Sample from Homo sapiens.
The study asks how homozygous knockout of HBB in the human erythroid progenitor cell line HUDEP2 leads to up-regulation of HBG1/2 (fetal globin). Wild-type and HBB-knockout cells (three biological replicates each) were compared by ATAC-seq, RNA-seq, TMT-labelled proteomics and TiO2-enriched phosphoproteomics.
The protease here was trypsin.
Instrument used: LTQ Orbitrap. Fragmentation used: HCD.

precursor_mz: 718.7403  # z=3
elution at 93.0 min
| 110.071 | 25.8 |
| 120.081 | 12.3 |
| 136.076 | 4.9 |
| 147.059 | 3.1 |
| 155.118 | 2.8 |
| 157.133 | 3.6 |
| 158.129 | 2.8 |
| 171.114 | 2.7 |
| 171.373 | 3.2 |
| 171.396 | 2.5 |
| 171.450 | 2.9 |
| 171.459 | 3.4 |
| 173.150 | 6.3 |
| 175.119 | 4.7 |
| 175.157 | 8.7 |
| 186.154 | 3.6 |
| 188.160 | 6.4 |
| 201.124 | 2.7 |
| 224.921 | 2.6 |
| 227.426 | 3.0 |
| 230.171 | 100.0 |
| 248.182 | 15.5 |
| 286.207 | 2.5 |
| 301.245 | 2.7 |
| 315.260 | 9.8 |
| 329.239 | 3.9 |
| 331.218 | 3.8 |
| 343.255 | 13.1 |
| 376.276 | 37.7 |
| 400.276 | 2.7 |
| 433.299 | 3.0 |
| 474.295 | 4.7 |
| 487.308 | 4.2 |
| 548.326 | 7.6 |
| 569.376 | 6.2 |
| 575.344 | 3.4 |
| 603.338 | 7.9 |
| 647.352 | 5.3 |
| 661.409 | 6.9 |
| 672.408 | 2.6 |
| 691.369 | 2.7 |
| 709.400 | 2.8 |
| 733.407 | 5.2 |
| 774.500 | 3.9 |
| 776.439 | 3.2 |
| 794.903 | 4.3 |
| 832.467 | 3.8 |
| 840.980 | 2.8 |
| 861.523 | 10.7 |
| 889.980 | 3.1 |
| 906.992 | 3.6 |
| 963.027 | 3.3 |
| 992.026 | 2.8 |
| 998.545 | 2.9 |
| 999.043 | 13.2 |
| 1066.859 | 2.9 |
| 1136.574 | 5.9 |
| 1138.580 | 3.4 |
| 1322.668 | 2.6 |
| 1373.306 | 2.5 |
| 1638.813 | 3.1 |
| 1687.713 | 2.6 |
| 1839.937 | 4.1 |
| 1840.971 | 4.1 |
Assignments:
* 376.276 = y1 +K(+229.16)
* 548.326 = y3 +GD
* 661.409 = y4 +L
* 774.500 = y5 +L
* 861.523 = y6 +S
* 776.439 = y10++
* 343.255 = b1 +(+229.16)-L
* 474.295 = b2 +M
* 603.338 = b3 +E
* 647.352 = b7++
* 832.467 = b11++
* 889.980 = b12++ +D
* 315.260 = a1
* 575.344 = a3
* 691.369 = int(MSK(+229.16)D)
* 230.171 = whole tag
Best match: (+229.16)-LMEMSK(+229.16)DSLLGDK(+229.16)
Confidence: very high, 99%
Modified residues: a TMT 6/10/11-plex tag on the N-terminus, a TMT 6/10/11-plex tag on K6 and a TMT 6/10/11-plex tag on K13
Theoretical neutral mass: 2153.2044 Da
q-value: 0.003
Organism: Homo sapiens
Measured neutral mass: 2153.199 Da